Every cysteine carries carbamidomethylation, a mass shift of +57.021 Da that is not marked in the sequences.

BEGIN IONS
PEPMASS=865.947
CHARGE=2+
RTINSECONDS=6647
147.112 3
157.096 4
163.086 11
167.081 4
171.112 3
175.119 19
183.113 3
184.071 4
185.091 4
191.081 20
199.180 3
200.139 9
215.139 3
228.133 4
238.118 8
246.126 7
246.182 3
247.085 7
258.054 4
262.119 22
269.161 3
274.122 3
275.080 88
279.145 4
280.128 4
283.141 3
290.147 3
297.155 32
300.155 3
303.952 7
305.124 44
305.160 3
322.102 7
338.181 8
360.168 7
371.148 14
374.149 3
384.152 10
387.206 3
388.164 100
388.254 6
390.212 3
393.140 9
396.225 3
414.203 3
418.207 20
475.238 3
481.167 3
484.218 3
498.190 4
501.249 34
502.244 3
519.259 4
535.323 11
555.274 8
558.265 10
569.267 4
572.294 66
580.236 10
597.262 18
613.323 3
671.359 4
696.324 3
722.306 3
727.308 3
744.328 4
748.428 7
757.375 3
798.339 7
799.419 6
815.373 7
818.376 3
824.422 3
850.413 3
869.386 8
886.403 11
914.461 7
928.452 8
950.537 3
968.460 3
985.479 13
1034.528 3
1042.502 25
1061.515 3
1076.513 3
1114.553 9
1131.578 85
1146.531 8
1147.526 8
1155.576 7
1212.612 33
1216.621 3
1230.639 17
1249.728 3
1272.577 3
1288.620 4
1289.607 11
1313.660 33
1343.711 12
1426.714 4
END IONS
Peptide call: NCIIVPNGDNVFAAVK - very high
Modified residues: only the fixed ones
Elemental formula: C76H123N21O23S
Calculated monoisotopic mass: 1729.8821 Da
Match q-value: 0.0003
Stretches of unproven order: N1-C2, N7-D9, N10-V11
Ion assignments: 147.112 = y1, 246.182 = y2, 247.085 = a2, 258.054 = b2-NH3, 275.080 = b2, 290.147 = internal FAA, 360.168 = a3, 384.152 = internal PNGD, 387.206 = internal CII, 388.164 = b3, 388.254 = y4, 484.218 = b4-NH3, 498.190 = internal PNGDN, 501.249 = b4, 535.323 = y5, 597.262 = internal PNGDNV, 748.428 = y7, 850.413 = b8-H2O, 1034.528 = y10, 1114.553 = y11-NH3, 1131.578 = y11, 1230.639 = y12, 1343.711 = y13

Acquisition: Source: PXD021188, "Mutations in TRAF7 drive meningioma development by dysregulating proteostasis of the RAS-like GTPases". The origin of the sample is Homo sapiens. Sample conditions: material: primary meningeal cells; extract: tryptic digest, total proteome. The peptides result from digestion with trypsin. Analysis was carried out on Q Exactive HF.